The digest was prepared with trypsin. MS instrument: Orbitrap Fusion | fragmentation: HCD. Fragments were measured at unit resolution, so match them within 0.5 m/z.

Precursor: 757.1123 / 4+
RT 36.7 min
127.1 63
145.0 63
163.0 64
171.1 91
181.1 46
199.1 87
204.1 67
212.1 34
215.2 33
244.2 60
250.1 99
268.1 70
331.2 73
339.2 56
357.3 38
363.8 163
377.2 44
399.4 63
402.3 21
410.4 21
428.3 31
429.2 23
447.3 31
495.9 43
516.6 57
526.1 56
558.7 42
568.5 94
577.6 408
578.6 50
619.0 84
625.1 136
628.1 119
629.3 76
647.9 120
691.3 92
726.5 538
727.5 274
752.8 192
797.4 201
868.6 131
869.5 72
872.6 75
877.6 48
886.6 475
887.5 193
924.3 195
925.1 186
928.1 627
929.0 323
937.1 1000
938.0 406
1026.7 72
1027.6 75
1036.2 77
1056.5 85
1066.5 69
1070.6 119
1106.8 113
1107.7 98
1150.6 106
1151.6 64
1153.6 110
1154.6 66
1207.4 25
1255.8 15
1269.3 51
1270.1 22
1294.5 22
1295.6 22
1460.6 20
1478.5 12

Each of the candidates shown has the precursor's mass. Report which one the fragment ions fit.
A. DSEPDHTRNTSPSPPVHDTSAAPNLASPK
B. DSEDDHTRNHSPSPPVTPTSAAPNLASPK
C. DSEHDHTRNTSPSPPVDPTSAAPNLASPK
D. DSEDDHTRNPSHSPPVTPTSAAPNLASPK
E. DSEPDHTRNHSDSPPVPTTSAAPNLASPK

B, which is DSEDDHTRNHSPSPPVTPTSAAPNLASPK.

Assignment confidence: confident
Labelled peaks: {"937.1": "b17(2+)", "928.1": "b17-H2O(2+) or b27(3+)", "726.5": "y7", "886.6": "b16(2+)", "577.6": "y12(2+)", "727.5": "y7 iso1", "797.4": "y8", "752.8": "precursor-H2O(4+)", "363.8": "y7(2+)", "625.1": "b17(3+)", "868.6": "y9", "647.9": "b11(2+)", "628.1": "y13(2+)", "1070.6": "b20-H2O(2+) or b9", "1153.6": "y12", "1150.6": "b22(2+)", "1056.5": "y11", "629.3": "y6", "331.2": "y3", "869.5": "y9 iso1", "1154.6": "y12 iso1", "399.4": "y8(2+)", "244.2": "y2", "877.6": "b16-H2O(2+)", "447.3": "b4", "1207.4": "b10", "1294.5": "b11", "1295.6": "b11 iso1", "402.3": "y4", "1460.6": "b13-H2O", "1478.5": "b13"}